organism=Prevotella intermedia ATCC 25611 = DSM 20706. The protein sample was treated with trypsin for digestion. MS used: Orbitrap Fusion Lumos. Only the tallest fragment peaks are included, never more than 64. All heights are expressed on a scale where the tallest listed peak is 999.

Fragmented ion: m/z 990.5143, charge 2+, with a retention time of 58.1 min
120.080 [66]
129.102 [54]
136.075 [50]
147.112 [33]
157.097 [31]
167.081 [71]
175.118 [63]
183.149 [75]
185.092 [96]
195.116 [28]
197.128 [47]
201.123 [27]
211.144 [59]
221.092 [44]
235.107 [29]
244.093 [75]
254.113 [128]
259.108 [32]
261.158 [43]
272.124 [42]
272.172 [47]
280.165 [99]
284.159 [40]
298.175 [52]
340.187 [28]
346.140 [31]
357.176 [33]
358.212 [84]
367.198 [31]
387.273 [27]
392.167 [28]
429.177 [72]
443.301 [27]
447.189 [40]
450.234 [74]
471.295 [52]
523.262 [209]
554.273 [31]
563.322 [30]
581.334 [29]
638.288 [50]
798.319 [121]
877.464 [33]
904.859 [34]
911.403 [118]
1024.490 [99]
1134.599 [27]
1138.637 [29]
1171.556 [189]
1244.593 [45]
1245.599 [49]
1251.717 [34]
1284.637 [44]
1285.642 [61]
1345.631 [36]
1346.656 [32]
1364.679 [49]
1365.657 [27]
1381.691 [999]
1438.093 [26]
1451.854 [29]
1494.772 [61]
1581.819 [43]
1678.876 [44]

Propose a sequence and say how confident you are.
LTSPSLPIFLIC[+57.0215]DSFNR 0.99

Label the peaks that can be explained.
175.118 [y1]; 523.262 [y4]; 638.288 [y5]; 798.319 [y6]; 911.403 [y7]; 1024.490 [y8]; 1171.556 [y9]; 1284.637 [y10]; 1381.691 [y11]; 1494.772 [y12]; 1581.819 [y13]; 197.128 [b2-H2O]; 284.159 [b3-H2O]; 581.334 [b6-H2O]; 157.097 [int SP-CO]; 167.081 [int SP-H2O]; 183.149 [int LP-CO]; 185.092 [int SP]; 201.123 [int SL]; 211.144 [int LP]; 235.107 [int SF]; 254.113 [int SPS-H2O]; 261.158 [int IF]; 272.124 [int SPS]; 280.165 [int PSL-H2O]; 298.175 [int PSL]; 358.212 [int PIF]; 471.295 [int LPIF]; 120.080 [Imm-F]; 1285.642 [y10 M+1]

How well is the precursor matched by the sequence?
We calculate m/z 990.5166, so the error is -2.3 ppm.